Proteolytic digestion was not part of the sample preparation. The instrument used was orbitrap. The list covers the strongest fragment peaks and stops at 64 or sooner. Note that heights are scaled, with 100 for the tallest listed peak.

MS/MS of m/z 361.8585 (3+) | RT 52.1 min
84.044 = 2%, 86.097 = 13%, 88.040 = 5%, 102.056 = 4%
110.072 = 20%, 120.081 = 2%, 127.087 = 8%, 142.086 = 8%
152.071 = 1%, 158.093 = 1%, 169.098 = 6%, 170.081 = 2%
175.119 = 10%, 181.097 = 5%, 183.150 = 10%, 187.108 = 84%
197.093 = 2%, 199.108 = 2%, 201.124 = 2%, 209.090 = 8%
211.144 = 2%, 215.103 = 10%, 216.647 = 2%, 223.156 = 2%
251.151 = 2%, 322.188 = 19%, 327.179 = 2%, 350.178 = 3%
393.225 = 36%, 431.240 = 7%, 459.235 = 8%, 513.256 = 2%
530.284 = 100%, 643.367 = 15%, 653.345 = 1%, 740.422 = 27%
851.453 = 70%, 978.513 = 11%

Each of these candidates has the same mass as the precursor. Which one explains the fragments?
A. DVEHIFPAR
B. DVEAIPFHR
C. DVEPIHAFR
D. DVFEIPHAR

Choice C (DVEPIHAFR).

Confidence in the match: firm, 99%
Peak identities: 84.044 is Imm-E-H2O | 86.097 is Imm-L/I | 88.040 is a1 | 102.056 is Imm-E | 110.072 is Imm-H | 120.081 is Imm-F | 158.093 is y1-NH3 | 175.119 is y1 | 183.150 is internal PI-CO | 187.108 is a2 | 197.093 is b2-H2O | 211.144 is internal PI | 215.103 is b2 | 223.156 is internal IH-CO | 251.151 is internal IH | 322.188 is y2 | 393.225 is y3 | 513.256 is y4-NH3 | 530.284 is y4 | 643.367 is y5 | 740.422 is y6 | 851.453 is y7-H2O